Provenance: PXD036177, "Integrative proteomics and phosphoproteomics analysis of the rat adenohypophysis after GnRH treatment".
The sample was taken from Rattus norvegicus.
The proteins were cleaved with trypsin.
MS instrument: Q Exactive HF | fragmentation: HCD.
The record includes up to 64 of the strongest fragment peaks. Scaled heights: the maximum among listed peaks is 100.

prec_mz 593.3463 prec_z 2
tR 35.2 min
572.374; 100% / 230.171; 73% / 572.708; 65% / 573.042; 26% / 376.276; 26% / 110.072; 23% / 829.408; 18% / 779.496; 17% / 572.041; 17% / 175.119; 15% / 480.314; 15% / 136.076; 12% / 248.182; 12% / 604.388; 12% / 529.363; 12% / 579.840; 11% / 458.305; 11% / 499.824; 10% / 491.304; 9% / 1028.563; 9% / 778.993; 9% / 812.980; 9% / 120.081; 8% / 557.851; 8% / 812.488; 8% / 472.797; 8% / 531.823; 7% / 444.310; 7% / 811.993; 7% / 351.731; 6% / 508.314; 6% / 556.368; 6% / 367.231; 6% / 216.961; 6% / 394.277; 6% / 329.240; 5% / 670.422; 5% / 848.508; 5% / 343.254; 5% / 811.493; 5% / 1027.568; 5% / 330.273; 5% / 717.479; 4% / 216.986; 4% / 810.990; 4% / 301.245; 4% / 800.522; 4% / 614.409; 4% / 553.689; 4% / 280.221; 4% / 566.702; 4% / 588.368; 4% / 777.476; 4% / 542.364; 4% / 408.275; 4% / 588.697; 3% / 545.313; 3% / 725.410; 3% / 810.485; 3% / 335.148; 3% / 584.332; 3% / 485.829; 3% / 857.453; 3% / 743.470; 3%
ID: (+229.16)-VLTAYAYR
Confidence: 0.90
Formula: C53[13C]4H89N12[15N]O14
Error: +2.0 ppm
Matched intensity: 18%
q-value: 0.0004
Observed mass: 1184.678 Da
Stretches of unproven order: L2-A4
Fragment ions: 136.076 -> immonium Y, 175.119 -> y1, 230.171 -> intact tag, 301.245 -> a1, 329.240 -> b1, 614.409 -> b4, 777.476 -> b5, 848.508 -> b6, 857.453 -> y7